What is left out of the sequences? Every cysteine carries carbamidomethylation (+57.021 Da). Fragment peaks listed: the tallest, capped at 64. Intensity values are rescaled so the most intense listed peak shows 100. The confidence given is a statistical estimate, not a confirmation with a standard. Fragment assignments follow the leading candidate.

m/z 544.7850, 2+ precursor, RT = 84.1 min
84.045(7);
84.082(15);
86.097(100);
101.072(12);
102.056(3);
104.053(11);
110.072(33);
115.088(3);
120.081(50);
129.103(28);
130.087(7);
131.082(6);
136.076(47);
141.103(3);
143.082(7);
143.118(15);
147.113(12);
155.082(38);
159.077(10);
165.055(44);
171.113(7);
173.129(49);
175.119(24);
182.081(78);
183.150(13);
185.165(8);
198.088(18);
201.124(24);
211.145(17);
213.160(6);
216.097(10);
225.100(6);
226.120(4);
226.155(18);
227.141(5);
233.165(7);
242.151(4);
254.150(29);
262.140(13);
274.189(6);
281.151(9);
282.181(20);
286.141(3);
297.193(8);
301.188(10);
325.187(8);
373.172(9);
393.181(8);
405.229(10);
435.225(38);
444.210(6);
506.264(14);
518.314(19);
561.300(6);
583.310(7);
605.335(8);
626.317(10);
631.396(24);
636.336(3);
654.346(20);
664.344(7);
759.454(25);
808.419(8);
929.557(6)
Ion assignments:
ion	m/z
y1	182.081
y2	281.151
y4	435.225
y5	506.264
b2	201.124
b4	373.172
b6	583.310
b7	654.346
b9	808.419
b7-H2O	636.336
a2	173.129
int. APG	226.120
int. PGV	254.150
int. PLA	282.181
int. LGD	286.141
int. APGV	325.187
imm. L/I	86.097
imm. Y	136.076
Best hit: SLGDPLAPGVY (confidence 99%)
Chemical formula: C50H77N11O16
Theoretical neutral mass: 1087.5550 Da
Intensity explained: 43%
Bond coverage: 6 of 10
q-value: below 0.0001
Observed mass: 1087.555 Da
Order not shown by the fragments: S1-L2, G3-D4, P5-L6, P8-G9

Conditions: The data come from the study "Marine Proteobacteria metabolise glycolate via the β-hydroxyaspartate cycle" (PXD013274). The sample material stems from Paracoccus denitrificans PD1222. The study asks how marine Proteobacteria assimilate glyoxylate derived from glycolate, and proposes the β-hydroxyaspartate cycle. The proteome of Paracoccus denitrificans grown on glycolate was compared with growth on succinate, with four replicate cultures per carbon source. Conditions of this sample: strain: PD1222; material: cells; time: mid-exponential phase; extract: SDS lysate, tryptic peptides (SP3). Peptides were generated by digestion with trypsin. Instrument | Q Exactive.